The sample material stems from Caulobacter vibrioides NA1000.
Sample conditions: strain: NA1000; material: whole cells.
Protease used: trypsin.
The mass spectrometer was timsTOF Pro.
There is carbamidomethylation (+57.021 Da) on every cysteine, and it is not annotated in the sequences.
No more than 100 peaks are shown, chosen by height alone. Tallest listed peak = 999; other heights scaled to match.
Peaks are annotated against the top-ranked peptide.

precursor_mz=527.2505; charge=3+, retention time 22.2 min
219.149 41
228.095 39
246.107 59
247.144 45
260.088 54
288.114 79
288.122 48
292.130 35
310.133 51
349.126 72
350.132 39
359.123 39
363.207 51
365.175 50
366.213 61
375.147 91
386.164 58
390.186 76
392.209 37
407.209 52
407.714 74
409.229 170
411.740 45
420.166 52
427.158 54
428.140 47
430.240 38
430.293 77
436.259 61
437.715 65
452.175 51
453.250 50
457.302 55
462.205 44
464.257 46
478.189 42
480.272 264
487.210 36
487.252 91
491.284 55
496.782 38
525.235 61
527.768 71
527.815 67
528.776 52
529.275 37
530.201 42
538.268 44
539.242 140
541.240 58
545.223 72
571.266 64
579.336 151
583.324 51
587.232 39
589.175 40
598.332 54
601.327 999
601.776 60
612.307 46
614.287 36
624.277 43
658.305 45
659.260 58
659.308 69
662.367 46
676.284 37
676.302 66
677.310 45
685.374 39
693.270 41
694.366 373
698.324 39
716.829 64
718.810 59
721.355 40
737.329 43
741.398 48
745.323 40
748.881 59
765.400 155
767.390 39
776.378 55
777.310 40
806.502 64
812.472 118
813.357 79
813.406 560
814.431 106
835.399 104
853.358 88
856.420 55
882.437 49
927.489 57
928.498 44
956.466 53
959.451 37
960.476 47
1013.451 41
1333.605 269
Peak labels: 539.242: y4, 676.302: y5, 959.451: y8, 1333.605: y12, 716.829: y13^2+, 247.144: b2, 658.305: y5-H2O, 571.266: y10-H2O^2+, 219.149: a2, 677.310: y5 iso1
Peptide candidates:
* FVSSAESPVHDNYK | probable
Chemical formula: C70H102N18O24
Precursor error: -1.1 ppm
Protein: 2-nitropropane dioxygenase family protein (CCNA_01641, A0A0H3C7X3)
Position in protein: 195-208
Taxon: Caulobacter vibrioides
Precursor neutral mass: 1578.730 Da